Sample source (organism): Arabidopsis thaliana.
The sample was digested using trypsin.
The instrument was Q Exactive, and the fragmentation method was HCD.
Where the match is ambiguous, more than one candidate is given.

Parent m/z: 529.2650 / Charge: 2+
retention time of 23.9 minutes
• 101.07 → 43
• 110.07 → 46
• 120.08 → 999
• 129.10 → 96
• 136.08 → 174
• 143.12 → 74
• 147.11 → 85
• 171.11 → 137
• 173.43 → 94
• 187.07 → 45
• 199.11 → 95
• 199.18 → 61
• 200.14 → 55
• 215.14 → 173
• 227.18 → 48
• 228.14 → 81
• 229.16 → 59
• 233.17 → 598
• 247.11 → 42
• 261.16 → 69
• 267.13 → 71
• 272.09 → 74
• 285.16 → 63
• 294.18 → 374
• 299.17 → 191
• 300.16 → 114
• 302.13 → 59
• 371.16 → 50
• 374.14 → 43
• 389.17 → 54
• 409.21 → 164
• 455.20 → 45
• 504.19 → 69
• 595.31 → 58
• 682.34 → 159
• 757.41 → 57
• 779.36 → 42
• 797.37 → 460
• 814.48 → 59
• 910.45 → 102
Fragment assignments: 120.08 immonium F, 233.17 a2, 797.37 y7, 294.18 y2, 409.21 y3, 682.34 y6, 910.45 y8, 129.10 y1-H2O, 147.11 y1, 261.16 b2, 302.13 int. SVD, 595.31 y5, 389.17 int. DSSV, 779.36 y7-H2O
Best candidate: FLDSSVDFK
How sure: secure, 99%
Formula: C49H72N10O16
Cleavages seen: 7 of 8
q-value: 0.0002
Measured neutral mass: 1056.515 Da